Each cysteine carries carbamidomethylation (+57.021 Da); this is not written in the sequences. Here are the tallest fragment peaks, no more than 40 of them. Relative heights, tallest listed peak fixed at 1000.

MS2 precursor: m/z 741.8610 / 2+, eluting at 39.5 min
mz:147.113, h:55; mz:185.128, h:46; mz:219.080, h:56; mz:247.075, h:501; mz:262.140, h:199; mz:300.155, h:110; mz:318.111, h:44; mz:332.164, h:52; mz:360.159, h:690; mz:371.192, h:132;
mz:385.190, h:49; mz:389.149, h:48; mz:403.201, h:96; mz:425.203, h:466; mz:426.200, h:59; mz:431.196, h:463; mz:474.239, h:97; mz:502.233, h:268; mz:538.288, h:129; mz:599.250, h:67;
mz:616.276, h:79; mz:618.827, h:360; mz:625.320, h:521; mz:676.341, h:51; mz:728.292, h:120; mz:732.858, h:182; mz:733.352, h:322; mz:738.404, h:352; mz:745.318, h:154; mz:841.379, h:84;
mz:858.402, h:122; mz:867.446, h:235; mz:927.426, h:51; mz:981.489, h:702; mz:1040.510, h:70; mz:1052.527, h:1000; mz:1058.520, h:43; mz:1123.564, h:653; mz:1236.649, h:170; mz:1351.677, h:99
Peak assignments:
147.113	y1
262.140	y2
425.203	y3
538.288	y4
625.320	y5
738.404	y6
867.446	y7
981.489	y8
1052.527	y9
1123.564	y10
1236.649	y11
618.827	y11²⁺
1351.677	y12
676.341	y12²⁺
247.075	b2
360.159	b3
431.196	b4
502.233	b5
616.276	b6
745.318	b7
858.402	b8
1058.520	b10
599.250	b6-NH3
728.292	b7-NH3
841.379	b8-NH3
927.426	b9-H2O
1040.510	b10-H2O
219.080	a2
332.164	a3
403.201	a4
474.239	a5
732.858	parent-H2O²⁺
733.352	parent-NH3²⁺
185.128	int(LA)
300.155	int(DLA)
371.192	int(DLAA)
Sequences that fit: {"MDLAANEISIYDK": "99%"}
Mods: none; Molecular formula: C64H103N15O23S; Calculated monoisotopic mass: 1481.7072 Da; Precursor mass error: +0.2 ppm; Intensity explained: 98%

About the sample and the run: The method of fragmentation was HCD. The sample consists of synthetic peptides.